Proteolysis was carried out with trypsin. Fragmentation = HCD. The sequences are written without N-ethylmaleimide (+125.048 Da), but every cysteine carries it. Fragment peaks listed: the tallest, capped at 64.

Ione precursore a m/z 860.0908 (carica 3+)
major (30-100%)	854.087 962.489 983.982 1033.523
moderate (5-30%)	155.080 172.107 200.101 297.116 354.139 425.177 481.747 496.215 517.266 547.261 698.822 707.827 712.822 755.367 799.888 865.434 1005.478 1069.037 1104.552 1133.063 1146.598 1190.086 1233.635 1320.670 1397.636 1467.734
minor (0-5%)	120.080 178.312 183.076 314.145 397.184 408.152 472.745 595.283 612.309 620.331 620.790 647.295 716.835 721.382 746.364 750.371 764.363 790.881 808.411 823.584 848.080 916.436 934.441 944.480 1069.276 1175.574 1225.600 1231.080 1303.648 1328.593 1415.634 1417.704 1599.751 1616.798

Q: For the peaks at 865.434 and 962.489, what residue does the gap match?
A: Between the peaks lies a gap of 97.055, matching proline (P), for which the residue mass is 97.053.

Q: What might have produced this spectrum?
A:
1. QANGAAVGAFSHFSSIAPGSTSGTLSR	very high, 99%

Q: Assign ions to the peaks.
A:
* 120.080 = Imm-F
* 155.080 = int. PG
* 172.107 = a2+
* 183.076 = b2-NH3+
* 200.101 = b2+
* 297.116 = b3-NH3+
* 314.145 = b3+
* 354.139 = b4-NH3+
* 425.177 = b5-NH3+
* 472.745 = y10-H2O++
* 481.747 = y10++
* 496.215 = b6-NH3+
* 517.266 = y11++
* 547.261 = b12-H2O++
* 595.283 = b7-NH3+
* 612.309 = b7+
* 620.331 = y6+
* 620.790 = b13-H2O++
* 707.827 = b15-H2O++
* 716.835 = b15++
* 721.382 = y7+
* 764.363 = b16-H2O++
* 799.888 = b17-H2O++
* 808.411 = y8+
* 854.087 = parent-H2O+++
* 865.434 = y9+
* 944.480 = y10-H2O+
* 962.489 = y10+
* 983.982 = y20++
* 1033.523 = y11+
* 1069.037 = y22++
* 1104.552 = y23++
* 1133.063 = y24++
* 1146.598 = y12+
* 1190.086 = y25++
* 1225.600 = y26++
* 1233.635 = y13+
* 1303.648 = y14-NH3+
* 1320.670 = y14+
* 1328.593 = b14-NH3+
* 1415.634 = b15-NH3+
* 1467.734 = y15+
* 1599.751 = b17-NH3+